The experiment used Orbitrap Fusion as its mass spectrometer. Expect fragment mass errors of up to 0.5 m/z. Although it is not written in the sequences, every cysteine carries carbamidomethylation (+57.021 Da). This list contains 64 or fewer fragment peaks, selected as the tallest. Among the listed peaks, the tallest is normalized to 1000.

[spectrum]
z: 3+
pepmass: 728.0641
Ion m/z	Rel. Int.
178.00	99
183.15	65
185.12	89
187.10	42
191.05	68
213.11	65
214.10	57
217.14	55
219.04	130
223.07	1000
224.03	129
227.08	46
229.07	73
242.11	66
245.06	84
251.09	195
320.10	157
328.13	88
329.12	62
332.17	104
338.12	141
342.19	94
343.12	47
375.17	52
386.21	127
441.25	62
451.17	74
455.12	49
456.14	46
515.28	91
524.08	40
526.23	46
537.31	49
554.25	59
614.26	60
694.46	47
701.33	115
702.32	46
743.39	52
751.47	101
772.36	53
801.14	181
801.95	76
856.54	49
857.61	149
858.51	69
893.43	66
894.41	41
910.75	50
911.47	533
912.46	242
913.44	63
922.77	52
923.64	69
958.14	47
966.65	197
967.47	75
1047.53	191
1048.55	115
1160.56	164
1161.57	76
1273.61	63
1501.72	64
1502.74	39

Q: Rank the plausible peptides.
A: SYSMIVNNLLK(+8.01)PISVEGSSK(+8.01)
Est. probability: 99%
Alternative assignments: n/a

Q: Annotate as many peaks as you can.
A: a2 at 223.07, y2 at 242.11, b2 at 251.09, b3-H2O at 320.10, b3 at 338.12, y4 at 386.21, b4-H2O at 451.17, y5 at 515.28, a5 at 554.25, y6 at 614.26, y13++ at 694.46, y7 at 701.33, y7 M+1 at 702.32, y14++ at 751.47, y15++ at 801.14, y16++ at 857.61, y9-H2O at 893.43, y9 at 911.47, y9 M+1 at 912.46, y18++ at 966.65, y10 at 1047.53, y10 M+1 at 1048.55, y11 at 1160.56, y11 M+1 at 1161.57, y12 at 1273.61, y14 at 1501.72, y14 M+1 at 1502.74